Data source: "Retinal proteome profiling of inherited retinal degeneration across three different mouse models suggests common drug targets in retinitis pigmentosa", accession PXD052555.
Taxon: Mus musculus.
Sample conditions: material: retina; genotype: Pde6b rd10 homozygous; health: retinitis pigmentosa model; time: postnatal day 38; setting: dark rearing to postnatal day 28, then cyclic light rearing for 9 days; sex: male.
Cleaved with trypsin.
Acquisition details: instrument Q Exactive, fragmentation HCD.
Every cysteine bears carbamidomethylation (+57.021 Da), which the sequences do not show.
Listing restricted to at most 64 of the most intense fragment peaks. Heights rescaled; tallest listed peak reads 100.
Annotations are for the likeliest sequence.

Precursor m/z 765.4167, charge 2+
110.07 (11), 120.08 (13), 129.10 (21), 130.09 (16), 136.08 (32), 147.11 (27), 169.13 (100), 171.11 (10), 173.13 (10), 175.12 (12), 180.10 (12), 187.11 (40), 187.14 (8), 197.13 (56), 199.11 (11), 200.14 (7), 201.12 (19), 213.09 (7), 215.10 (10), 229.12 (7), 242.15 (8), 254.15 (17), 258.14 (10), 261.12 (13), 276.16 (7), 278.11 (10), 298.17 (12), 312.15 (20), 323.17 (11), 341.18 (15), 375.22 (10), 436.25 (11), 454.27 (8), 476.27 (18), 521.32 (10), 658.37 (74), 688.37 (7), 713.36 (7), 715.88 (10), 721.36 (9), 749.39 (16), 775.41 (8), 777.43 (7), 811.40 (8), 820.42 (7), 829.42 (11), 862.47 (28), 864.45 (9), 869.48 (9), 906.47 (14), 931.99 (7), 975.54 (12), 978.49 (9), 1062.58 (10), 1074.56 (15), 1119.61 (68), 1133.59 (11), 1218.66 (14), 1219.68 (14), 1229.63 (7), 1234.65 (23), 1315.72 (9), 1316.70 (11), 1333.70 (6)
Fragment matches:
mz,ion
129.10,y1-H2O
130.09,y1-NH3
147.11,y1
187.11,a2
215.10,b2
254.15,internal-PVG
258.14,y2-H2O
276.16,y2
312.15,b3
341.18,internal-PVGS
375.22,y3
454.27,internal-PVGSI
476.27,y4
658.37,y12^2
749.39,y6
862.47,y7
975.54,y8
1062.58,y9
1119.61,y10
1218.66,y11
1315.72,y12
Putative peptide: DVPVGSIICITVEK
Match confidence: very strong, 99%
Mods: only the fixed ones | Molecular formula: C67H116N16O22S | Calculated monoisotopic mass: 1528.8171 Da | Cleavages seen: 11 of 13 | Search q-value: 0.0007 | Protein match: Dihydrolipoyllysine-residue acetyltransferase component of pyruvate dehydrogenase complex, mitochondrial (Dlat, Q8BMF4) | Protein positions: 155-168 | Taxon: Mus musculus | Neutral mass: 1528.819 Da